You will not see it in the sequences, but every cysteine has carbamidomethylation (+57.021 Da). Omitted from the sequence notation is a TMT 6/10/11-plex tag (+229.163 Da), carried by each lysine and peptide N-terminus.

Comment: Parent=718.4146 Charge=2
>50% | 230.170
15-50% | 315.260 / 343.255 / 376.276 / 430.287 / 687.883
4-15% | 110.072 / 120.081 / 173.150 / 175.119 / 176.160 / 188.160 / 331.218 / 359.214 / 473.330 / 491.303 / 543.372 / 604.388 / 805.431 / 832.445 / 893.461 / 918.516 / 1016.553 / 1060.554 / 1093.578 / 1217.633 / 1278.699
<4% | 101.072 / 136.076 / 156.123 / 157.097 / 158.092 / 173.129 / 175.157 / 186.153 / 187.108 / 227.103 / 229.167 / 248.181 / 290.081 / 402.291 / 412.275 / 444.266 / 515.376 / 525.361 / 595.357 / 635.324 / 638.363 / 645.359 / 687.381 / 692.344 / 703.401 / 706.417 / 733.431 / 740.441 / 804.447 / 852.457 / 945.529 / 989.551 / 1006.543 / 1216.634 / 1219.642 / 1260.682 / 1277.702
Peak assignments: y1 +K (376.276), y2 +D (491.303), y3 +I (604.388), y4 +E (733.431), y5 +C (893.461), y6 +I (1006.543), y7 +S (1093.578), b1 +I (343.255), b2 +S (430.287), b3 +I (543.372), b4 +C (703.401), b5 +E (832.445), b6 +I (945.529), b7 +D (1060.554), b2-H2O (412.275), b3-H2O (525.361), a1 (315.260), a2 (402.291), a3 (515.376), a5 (804.447), tag ion (230.170)
Putative peptide: ISICEIDK, almost certain, 99%
Molecular formula: C57[13C]8H112N12[15N]2O19S; Intensity explained: 61%; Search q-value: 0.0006; From protein: Sacsin (Sacs, Q9JLC8); Protein positions: 2749-2756

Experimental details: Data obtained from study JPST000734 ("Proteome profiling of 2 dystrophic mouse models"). Sampled organism(s): Mus musculus. Sample conditions: strain: C57BL/6 background; material: tibialis anterior muscle; health: mixed: healthy and Duchenne muscular dystrophy models; multiplexed genotypes: wild type, mdx, mdx52 (3 mice each); fraction: IEF fraction 48. The peptides result from digestion with trypsin. Acquisition: HCD on Q Exactive.